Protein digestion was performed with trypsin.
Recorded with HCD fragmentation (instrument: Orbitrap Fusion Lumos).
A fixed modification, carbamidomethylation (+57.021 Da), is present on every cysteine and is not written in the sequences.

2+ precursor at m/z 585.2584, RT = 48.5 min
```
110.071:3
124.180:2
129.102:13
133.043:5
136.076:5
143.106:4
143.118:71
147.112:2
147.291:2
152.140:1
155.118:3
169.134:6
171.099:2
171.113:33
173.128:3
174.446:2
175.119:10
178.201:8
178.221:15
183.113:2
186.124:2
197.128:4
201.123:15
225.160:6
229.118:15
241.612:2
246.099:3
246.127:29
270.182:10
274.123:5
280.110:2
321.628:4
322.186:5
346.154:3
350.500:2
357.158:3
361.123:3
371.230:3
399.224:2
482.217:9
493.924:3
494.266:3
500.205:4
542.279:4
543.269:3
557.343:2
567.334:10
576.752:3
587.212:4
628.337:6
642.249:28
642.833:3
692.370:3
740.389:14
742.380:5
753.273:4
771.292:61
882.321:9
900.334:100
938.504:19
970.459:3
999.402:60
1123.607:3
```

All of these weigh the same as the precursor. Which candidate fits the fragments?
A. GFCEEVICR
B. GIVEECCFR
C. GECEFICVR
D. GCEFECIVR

Result: B, GIVEECCFR. The matched b and y ions number 1 for A, 12 for B, 1 for C and 1 for D.

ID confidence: 0.99
Fragment assignments: y1+ at 175.119, y2+ at 322.186, y3+ at 482.217, y4+ at 642.249, y4++ at 321.628, y5+ at 771.292, y6+ at 900.334, y7+ at 999.402, y7++ at 500.205, b2+ at 171.113, b3+ at 270.182, b4+ at 399.224, y5-H2O+ at 753.273, y6-H2O+ at 882.321, a2+ at 143.118, a4+ at 371.230, internal VE-CO at 201.123, internal VE at 229.118, imm. C(cam) at 133.043